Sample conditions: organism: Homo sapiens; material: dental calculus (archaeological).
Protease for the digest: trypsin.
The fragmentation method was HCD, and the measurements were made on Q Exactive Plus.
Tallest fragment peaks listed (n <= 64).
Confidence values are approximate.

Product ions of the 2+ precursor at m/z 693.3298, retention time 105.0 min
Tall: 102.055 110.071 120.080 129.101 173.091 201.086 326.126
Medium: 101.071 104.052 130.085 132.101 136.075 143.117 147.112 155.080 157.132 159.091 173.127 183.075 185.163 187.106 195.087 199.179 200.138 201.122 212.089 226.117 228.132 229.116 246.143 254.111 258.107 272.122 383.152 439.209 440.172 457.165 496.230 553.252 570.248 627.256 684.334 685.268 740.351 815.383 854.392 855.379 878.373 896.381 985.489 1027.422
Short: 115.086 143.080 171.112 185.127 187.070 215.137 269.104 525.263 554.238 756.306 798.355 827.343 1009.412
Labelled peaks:
* 132.10 = y1 +L
* 246.14 = y2 +N
* 815.38 = y7
* 985.49 = y9 +GI
* 201.09 = b2 +EA
* 272.12 = b3 +A
* 896.38 = b9
* 1027.42 = b10 +M
* 228.13 = y2-18
* 229.12 = y2-17
* 798.36 = y7-17
* 183.08 = b2-18
* 254.11 = b3-18
* 383.15 = b4-18
* 440.17 = b5-18
* 553.25 = b6-18
* 878.37 = b9-18
* 1009.41 = b10-18
* 102.06 = a1
* 173.09 = a2
* 115.09 = int AA-28
* 143.08 = int AA
* 143.12 = int GI-28
* 171.11 = int GI
* 187.07 = int EG
* 195.09 = int GH
* 258.11 = int AEG
* 269.10 = int HM
* 326.13 = int MGH
* 439.21 = int IMGH
* 457.17 = int MGHM
* 496.23 = int HMIN
* 104.05 = immonium M
* 110.07 = immonium H
Best candidate: EAAEGIMGHMINL (firm, 99%)
Molecular formula: C58H96N16O19S2; Precursor mass error: -2.1 ppm; Bonds covered: 8 of 12; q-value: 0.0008; Precursor neutral mass: 1384.645 Da